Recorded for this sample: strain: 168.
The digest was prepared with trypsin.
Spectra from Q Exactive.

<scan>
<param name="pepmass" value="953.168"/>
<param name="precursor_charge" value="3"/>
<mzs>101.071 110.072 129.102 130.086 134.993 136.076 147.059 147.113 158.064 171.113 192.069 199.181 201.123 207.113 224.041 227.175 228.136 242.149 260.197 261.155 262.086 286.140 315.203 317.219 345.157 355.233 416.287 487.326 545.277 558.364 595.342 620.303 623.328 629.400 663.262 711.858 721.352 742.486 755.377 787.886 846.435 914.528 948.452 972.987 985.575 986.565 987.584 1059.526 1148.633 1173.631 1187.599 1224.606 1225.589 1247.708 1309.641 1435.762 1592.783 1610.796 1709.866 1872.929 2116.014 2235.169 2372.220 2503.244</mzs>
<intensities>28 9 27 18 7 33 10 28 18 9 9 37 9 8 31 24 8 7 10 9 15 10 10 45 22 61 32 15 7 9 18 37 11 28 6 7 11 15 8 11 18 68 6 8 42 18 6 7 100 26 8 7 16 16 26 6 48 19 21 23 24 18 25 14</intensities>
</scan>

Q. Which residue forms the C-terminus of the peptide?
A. Lysine, written K.

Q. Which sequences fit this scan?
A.
1) ILQMHANSREEISTVYAGDIAAAVGLK, confident, 99%

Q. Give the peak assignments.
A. [(147.113, "y1"), (260.197, "y2"), (317.219, "y3"), (416.287, "y4"), (487.326, "y5"), (558.364, "y6"), (629.400, "y7"), (315.203, "y7^2"), (742.486, "y8"), (914.528, "y10"), (985.575, "y11"), (1148.633, "y12"), (1247.708, "y13"), (1435.762, "y15"), (2235.169, "y22"), (2372.220, "y23"), (2503.244, "y24"), (227.175, "b2"), (355.233, "b3"), (623.328, "b5"), (1309.641, "b11"), (711.858, "b12^2"), (755.377, "b13^2"), (1610.796, "b14"), (1709.866, "b15"), (1872.929, "b16"), (2116.014, "b19"), (129.102, "y1-H2O"), (130.086, "y1-NH3"), (1592.783, "b14-H2O"), (846.435, "b15-H2O^2"), (199.181, "a2"), (595.342, "a5"), (171.113, "internal AV"), (201.123, "internal IS"), (228.136, "internal AVG"), (242.149, "internal LQ"), (286.140, "internal GDI"), (101.071, "Q immonium"), (110.072, "H immonium"), (136.076, "Y immonium")]

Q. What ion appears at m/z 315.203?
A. The signal at m/z 315.203 is annotated y7^2: the last 7 residues (AAAVGLK), charge 2+.

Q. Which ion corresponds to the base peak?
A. For m/z 1148.633, the assignment is y12: the last 12 residues (YAGDIAAAVGLK), charge 1+.